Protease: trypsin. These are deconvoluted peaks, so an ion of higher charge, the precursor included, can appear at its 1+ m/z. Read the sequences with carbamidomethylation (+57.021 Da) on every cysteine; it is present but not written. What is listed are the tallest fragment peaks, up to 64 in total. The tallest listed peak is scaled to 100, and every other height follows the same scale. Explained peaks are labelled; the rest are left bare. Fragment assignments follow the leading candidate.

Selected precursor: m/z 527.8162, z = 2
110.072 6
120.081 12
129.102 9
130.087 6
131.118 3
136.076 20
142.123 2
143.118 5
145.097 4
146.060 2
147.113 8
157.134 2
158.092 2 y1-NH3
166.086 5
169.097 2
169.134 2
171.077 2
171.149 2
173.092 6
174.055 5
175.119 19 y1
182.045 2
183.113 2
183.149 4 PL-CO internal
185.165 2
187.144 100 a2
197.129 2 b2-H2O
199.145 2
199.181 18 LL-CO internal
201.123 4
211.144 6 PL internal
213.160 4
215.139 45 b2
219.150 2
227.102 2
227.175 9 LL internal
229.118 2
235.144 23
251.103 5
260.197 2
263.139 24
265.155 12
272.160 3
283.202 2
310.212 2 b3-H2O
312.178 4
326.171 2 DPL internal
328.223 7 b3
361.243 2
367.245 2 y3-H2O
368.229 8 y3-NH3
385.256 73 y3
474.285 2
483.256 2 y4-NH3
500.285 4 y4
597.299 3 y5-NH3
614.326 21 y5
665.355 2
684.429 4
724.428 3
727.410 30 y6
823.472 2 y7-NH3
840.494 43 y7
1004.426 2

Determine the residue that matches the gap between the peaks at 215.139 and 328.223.
gap=113.084; residue=leucine or isoleucine (L/I); residue mass=113.084

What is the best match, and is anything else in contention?
TLLLNDPLR
Confidence in the match: very high

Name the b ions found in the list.
b2 and b3.

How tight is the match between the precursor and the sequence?
A theoretical m/z of 527.8164 puts the error at -0.4 ppm.